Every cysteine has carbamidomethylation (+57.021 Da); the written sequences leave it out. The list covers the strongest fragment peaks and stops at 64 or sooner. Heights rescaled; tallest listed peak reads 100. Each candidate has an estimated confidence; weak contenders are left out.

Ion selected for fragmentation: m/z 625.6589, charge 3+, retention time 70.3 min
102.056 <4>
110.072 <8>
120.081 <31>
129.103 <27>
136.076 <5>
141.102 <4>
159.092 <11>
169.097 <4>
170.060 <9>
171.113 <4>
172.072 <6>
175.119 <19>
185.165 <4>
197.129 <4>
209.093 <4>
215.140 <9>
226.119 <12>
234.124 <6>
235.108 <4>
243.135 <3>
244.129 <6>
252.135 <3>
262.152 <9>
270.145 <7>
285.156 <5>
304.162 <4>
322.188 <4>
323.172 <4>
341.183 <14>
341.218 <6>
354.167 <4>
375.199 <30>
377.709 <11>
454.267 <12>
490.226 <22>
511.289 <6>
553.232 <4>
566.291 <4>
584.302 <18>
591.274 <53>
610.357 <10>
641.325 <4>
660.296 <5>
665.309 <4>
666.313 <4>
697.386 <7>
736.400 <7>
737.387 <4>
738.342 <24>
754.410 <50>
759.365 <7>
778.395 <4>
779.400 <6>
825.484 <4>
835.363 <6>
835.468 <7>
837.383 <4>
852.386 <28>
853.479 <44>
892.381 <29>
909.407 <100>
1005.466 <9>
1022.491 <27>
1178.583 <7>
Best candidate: DKPATAIGVIGNFTDAER 0.99
Modifications: none
Calculated monoisotopic mass: 1873.9534 Da
Precursor error: +0.8 ppm
Explained intensity: 80%
Organism: Homo sapiens
Precursor neutral mass: 1873.955 Da
Fragment annotation:
102.056 <4> <E immonium>
110.072 <8> <unassigned>
120.081 <31> <F immonium>
129.103 <27> <unassigned>
136.076 <5> <unassigned>
141.102 <4> <internal-PA-28>
159.092 <11> <unassigned>
169.097 <4> <internal-PA>
170.060 <9> <unassigned>
171.113 <4> <internal-IG>
172.072 <6> <internal-GN>
175.119 <19> <y1>
185.165 <4> <unassigned>
197.129 <4> <unassigned>
209.093 <4> <unassigned>
215.140 <9> <unassigned>
226.119 <12> <b2-18>
234.124 <6> <unassigned>
235.108 <4> <unassigned>
243.135 <3> <unassigned>
244.129 <6> <b2>
252.135 <3> <internal-PAT-18>
262.152 <9> <unassigned>
270.145 <7> <internal-PAT>
285.156 <5> <internal-IGN>
304.162 <4> <y2>
322.188 <4> <unassigned>
323.172 <4> <b3-18>
341.183 <14> <b3>
341.218 <6> <internal-AIGV>
354.167 <4> <unassigned>
375.199 <30> <y3>
377.709 <11> <b8(2+)>
454.267 <12> <internal-PATAI>
490.226 <22> <y4>
511.289 <6> <internal-PATAIG>
553.232 <4> <unassigned>
566.291 <4> <b6-18>
584.302 <18> <b6>
591.274 <53> <y5>
610.357 <10> <unassigned>
641.325 <4> <unassigned>
660.296 <5> <unassigned>
665.309 <4> <unassigned>
666.313 <4> <unassigned>
697.386 <7> <b7>
736.400 <7> <b8-18>
737.387 <4> <b8-17>
738.342 <24> <y6>
754.410 <50> <b8>
759.365 <7> <unassigned>
778.395 <4> <unassigned>
779.400 <6> <unassigned>
825.484 <4> <a9>
835.363 <6> <y7-17>
835.468 <7> <b9-18>
837.383 <4> <unassigned>
852.386 <28> <y7>
853.479 <44> <b9>
892.381 <29> <y8-17>
909.407 <100> <y8>
1005.466 <9> <y9-17>
1022.491 <27> <y9>
1178.583 <7> <y11>

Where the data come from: The sample derives from Homo sapiens. The sample: material: bladder tissue; method: LC-MS/MS, Q Exactive HF. The method of fragmentation was HCD.